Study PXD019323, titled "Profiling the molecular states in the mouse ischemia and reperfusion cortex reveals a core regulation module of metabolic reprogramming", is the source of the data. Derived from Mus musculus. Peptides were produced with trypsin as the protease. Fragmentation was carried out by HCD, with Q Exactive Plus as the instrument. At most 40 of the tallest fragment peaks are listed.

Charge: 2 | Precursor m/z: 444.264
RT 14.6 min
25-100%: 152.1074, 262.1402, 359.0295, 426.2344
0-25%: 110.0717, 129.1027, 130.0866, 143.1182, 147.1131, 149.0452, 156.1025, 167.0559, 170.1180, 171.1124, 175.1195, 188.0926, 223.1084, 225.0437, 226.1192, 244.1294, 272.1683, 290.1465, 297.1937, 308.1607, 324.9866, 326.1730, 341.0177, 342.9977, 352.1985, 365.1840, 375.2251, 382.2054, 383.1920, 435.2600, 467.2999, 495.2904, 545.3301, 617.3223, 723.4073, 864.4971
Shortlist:
1. QK(hib)GLLDK (confidence 90%)
Modified residues: hydroxyisobutyrylation on K2
Elemental formula: C39H70N10O13
Theoretical neutral mass: 886.5124 Da
Share of listed intensity explained: 30%
Cleavages seen: 4 of 6
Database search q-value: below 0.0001
Source protein: Glycerol-3-phosphate dehydrogenase 1-like protein (Gpd1l, Q3ULJ0)
Position in protein: 314-320
Protein's organism: Mus musculus
Order taken from the database: Q1-K2, G3-L4
Fragment ions: y1-H2O at 129.10; y1-NH3 at 130.09; y1 at 147.11; y2-H2O at 244.13; y2 at 262.14; b2-NH3 at 326.17; y3 at 375.23; b3-H2O at 382.21; b3-NH3 at 383.19; p-H2O++ at 435.26; b4-H2O at 495.29; y5 at 545.33; b6-H2O at 723.41